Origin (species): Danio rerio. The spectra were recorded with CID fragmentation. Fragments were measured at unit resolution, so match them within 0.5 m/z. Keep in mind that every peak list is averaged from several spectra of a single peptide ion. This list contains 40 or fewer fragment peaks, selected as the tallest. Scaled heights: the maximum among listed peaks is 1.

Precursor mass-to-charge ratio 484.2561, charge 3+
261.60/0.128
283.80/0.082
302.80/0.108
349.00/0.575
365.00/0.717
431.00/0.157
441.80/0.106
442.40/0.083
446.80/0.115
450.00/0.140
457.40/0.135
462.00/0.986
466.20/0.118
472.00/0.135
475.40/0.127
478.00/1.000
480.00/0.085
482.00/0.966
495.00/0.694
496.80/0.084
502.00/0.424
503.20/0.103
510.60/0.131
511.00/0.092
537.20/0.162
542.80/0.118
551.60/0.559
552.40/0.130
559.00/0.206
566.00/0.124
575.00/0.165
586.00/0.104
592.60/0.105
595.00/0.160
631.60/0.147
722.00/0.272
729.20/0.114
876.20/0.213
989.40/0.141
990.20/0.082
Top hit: STIEAGYPGILSSR, probability 0.99
Calculated monoisotopic mass: 1449.7464 Da; Share of listed intensity explained: 69%; Order not shown by the fragments: S1-T2, I3-E4, P8-G9, S13-R14
Matched peaks:
261.60/0.128 "unassigned"
283.80/0.082 "unassigned"
302.80/0.108 "unassigned"
349.00/0.575 "y_3"
365.00/0.717 "y_7++"
431.00/0.157 "b_4"
441.80/0.106 "unassigned"
442.40/0.083 "unassigned"
446.80/0.115 "y_8++"
450.00/0.140 "unassigned"
457.40/0.135 "unassigned"
462.00/0.986 "y_4"
466.20/0.118 "y_9-H2O++"
472.00/0.135 "unassigned"
475.40/0.127 "unassigned"
478.00/1.000 "precursor-H2O+++"
480.00/0.085 "unassigned"
482.00/0.966 "unassigned"
495.00/0.694 "b_10++"
496.80/0.084 "unassigned"
502.00/0.424 "b_5"
503.20/0.103 "unassigned"
510.60/0.131 "y_10++"
511.00/0.092 "unassigned"
537.20/0.162 "unassigned"
542.80/0.118 "b_11-H2O++"
551.60/0.559 "b_11++"
552.40/0.130 "unassigned"
559.00/0.206 "b_6"
566.00/0.124 "unassigned"
575.00/0.165 "y_11++ or y_5"
586.00/0.104 "unassigned"
592.60/0.105 "unassigned"
595.00/0.160 "b_12++"
631.60/0.147 "y_12++"
722.00/0.272 "b_7"
729.20/0.114 "y_7"
876.20/0.213 "b_9"
989.40/0.141 "b_10"
990.20/0.082 "unassigned"